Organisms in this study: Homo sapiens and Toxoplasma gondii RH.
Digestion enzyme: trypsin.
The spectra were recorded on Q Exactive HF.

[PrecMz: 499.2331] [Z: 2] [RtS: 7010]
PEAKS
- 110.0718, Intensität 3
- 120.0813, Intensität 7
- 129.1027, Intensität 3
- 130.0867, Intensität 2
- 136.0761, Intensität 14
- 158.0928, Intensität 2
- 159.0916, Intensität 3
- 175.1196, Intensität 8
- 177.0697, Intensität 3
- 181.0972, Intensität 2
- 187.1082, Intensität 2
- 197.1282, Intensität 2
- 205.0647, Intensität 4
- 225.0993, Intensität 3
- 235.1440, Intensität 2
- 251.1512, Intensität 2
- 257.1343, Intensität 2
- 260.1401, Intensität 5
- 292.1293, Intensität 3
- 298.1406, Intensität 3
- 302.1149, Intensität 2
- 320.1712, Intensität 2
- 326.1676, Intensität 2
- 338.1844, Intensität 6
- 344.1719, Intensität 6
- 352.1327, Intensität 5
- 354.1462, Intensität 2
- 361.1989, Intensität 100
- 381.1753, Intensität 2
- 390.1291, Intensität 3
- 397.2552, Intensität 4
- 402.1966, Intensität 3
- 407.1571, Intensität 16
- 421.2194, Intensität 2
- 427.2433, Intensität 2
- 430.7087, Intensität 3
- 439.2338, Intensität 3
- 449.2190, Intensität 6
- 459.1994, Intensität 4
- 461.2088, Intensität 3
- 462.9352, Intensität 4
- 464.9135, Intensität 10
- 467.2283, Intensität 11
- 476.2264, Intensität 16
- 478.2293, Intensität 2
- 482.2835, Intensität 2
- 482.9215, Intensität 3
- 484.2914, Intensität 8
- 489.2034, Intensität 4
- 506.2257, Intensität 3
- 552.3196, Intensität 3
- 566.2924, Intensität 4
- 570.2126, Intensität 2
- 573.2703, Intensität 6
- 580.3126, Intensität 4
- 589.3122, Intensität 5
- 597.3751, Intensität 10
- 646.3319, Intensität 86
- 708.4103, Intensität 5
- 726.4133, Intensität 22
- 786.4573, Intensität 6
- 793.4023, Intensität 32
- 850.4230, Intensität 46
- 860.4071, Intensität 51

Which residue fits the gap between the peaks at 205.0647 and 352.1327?
With a residue mass of 147.0684, phenylalanine (F) matches the gap of 147.0680.

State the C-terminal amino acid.
R (arginine).

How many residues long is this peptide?
The peptide has 8 residues.

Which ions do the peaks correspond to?
175.1196 (y1 +R); 361.1989 (y2 +W); 476.2264 (y3 +D); 589.3122 (y4 +I); 646.3319 (y5 +G); 793.4023 (y6 +F); 850.4230 (y7 +G); 205.0647 (b2 +M[+15.9949]G); 352.1327 (b3 +F); 158.0928 (y1-NH3); 344.1719 (y2-NH3); 459.1994 (y3-NH3); 573.2703 (b6-CH4SO); 177.0697 (a2); 302.1149 (internal DW); 120.0813 (immonium F); 159.0916 (immonium W)

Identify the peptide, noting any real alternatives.
M[+15.9949]GFGIDWR [firm]
Probably mixed in: YQDVYVELSHIK/3 at m/z 498.59, with 292.1293 (b2); 397.2552 (y3); 407.1571 (b3); 484.2914 (y4); 506.2257 (b4); 597.3751 (y5); 726.4133 (y6)